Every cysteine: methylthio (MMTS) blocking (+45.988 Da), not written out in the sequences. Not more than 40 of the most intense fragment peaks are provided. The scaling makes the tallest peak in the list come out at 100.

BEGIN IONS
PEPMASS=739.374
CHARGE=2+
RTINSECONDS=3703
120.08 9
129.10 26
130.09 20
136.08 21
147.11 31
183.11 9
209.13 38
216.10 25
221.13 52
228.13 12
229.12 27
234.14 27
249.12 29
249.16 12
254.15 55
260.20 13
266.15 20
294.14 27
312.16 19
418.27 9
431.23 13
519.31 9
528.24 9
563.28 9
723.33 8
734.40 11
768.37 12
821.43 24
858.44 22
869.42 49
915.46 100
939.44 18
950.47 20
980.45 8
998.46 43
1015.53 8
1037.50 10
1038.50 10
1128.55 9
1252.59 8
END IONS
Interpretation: TFTNVGGQNLNNAK [0.90]
Mods: none
Molecular formula: C62H100N20O22
Theoretical neutral mass: 1476.7321 Da
Matched intensity: 35%
Backbone bonds with an ion: 4 of 13
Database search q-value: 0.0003
Protein's organism: Saccharomyces cerevisiae
Order not shown by the fragments: T1-F2, T3-V5, G7-A13
Peak labels: 915.46 y9, 221.13 a2, 147.11 y1, 249.12 b2, 129.10 y1-18, 858.44 y8, 130.09 y1-17, 1128.55 b11-18, 120.08 imm. F, 563.28 b5

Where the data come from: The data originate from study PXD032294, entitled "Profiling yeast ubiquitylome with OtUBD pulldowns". Material from Saccharomyces cerevisiae was analysed. Sample conditions: material: whole cell lysate, affinity pulldown eluate; medium: YPD; time: mid-exponential phase. Digestion enzyme: trypsin. Recorded on Q Exactive.